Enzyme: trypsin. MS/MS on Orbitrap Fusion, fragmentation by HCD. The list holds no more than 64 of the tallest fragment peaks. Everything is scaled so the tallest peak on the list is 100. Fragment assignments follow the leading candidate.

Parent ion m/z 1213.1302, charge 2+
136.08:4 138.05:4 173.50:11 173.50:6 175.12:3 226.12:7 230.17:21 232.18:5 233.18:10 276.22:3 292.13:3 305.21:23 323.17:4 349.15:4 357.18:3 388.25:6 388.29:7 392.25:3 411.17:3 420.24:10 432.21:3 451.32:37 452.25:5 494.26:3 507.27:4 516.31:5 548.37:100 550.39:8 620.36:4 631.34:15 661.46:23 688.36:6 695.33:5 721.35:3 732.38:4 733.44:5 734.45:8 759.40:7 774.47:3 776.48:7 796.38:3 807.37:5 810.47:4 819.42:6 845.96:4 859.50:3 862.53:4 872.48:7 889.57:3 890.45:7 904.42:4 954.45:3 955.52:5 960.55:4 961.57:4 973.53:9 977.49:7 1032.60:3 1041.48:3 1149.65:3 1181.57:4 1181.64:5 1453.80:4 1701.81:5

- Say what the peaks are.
  * 451.32 = y1 +K[+304.2071]
* 548.37 = y2 +P
* 661.46 = y3 +L
* 776.48 = y4 +D
* 889.57 = y5 +L
* 452.25 = b1 +[+304.2071]-M[+15.9949]
* 695.33 = b3 +QD
* 796.38 = b4 +T
* 954.45 = b6 +SA
* 1041.48 = b7 +S
* 1453.80 = y10-18
* 516.31 = b2-64
* 631.34 = b3-64
* 732.38 = b4-64
* 819.42 = b5-64
* 890.45 = b6-64
* 977.49 = b7-64
* 1181.57 = b9-64
* 292.13 = int(SFG)
* 349.15 = int(GYQ)
* 357.18 = int(QLD)
* 136.08 = Y immonium
* 305.21 = cleaved tag

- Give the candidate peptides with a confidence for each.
  [+304.2071]-M[+15.9949]QDTSASFGYQLDLPK[+304.2071]
Assignment confidence: 0.99
Other contenders: none

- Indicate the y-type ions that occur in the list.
  y1, y2, y3, y4 and y5.

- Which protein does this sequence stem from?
  Mitochondrial import receptor subunit TOM40 homolog (Tomm40, Q75Q40), residues 294 to 309.

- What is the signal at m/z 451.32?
  Ion: y1. m/z: 451.32. Corresponds to the last residue (K), charge 1+.

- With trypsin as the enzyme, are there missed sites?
  No site was missed.